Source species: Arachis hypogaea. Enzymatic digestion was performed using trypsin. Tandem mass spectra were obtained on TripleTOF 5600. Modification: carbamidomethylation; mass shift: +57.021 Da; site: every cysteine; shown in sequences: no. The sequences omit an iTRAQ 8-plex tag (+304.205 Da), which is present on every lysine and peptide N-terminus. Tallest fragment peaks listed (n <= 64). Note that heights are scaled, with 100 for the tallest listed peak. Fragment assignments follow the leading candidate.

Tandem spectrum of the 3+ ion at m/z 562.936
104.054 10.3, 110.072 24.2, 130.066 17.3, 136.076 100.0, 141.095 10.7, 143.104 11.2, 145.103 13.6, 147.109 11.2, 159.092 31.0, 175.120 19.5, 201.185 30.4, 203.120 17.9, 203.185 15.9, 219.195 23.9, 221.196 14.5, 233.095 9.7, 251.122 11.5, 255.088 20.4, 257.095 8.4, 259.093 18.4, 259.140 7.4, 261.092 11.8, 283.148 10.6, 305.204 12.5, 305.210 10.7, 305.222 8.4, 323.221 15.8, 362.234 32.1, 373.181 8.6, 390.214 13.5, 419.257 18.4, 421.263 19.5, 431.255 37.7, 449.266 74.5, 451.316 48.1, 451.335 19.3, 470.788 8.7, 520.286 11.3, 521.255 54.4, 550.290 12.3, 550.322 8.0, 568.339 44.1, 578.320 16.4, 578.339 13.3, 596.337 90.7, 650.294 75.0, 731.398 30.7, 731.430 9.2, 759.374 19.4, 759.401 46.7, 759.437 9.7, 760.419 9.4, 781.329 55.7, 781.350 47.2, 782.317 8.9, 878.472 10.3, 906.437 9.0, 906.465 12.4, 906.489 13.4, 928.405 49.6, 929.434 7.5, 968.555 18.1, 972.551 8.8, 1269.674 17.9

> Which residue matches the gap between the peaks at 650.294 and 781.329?
Between the peaks lies a gap of 131.035, matching methionine (M), for which the residue mass is 131.040.

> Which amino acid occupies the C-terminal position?
Arginine, symbol R.

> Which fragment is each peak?
imm. M 104.054
imm. Y 136.076
y1 175.120
ME-CO internal 233.095
y2-NH3 259.140
ME internal 261.092
b1 362.234
y3-NH3 373.181
y3 390.214
b2-H2O 431.255
b2 449.266
y4 521.255
a3 568.339
b3-H2O 578.320
b3 596.337
y5 650.294
b4 759.401
y6 781.329
a5 878.472
b5 906.465
y7 928.405

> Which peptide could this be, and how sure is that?
GSFYFMEMNTR
Chance of being right: 0.99

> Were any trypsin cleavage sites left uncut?
No missed sites.